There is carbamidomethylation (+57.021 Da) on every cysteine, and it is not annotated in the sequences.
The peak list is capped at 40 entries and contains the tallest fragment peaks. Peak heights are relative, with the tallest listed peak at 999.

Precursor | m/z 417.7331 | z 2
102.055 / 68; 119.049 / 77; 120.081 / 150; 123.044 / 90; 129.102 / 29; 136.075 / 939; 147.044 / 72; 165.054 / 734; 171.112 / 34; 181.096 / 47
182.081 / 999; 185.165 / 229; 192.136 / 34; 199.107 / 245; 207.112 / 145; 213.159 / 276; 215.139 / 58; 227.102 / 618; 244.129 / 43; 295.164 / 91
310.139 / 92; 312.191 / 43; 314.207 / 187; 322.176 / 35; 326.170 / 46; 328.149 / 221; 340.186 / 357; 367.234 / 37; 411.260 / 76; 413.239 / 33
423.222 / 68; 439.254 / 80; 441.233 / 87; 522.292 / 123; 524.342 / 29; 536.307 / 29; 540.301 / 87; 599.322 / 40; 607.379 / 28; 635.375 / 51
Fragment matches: 182.081: y1 +Y, 295.164: y2 +L, 213.159: b2 +VL, 314.207: b3 +T, 411.260: b4 +P, 540.301: b5 +E, 522.292: b5-H2O, 635.375: b6-H2O, 185.165: a2, 171.112: internal TP-CO, 181.096: internal TP-H2O, 199.107: internal TP, 215.139: internal LT, 227.102: internal PE, 310.139: internal TPE-H2O, 312.191: internal LTP, 322.176: internal PEL-H2O, 328.149: internal TPE, 340.186: internal PEL, 441.233: internal LTPE, 102.055: imm(E), 136.075: imm(Y)
Candidate: VLTPELY
Est. probability: 95%
Also possible: none in contention
Modified residues: none | Matched intensity: 74% | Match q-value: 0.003 | Protein: Creatine kinase B-type (CKB, P12277) | Residues: 33-39 | Protein's organism: Homo sapiens | Observed mass: 833.452 Da | Stretches of unproven order: V1-L2

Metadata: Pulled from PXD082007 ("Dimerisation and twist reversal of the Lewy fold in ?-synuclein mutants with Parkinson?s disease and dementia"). The sample comes from Homo sapiens. Sample conditions: material: brain; extract: sarkosyl-insoluble fraction; method: label-free LC-MS/MS, Q Exactive Plus. The digest was prepared with trypsin. Peptide fragmentation: HCD.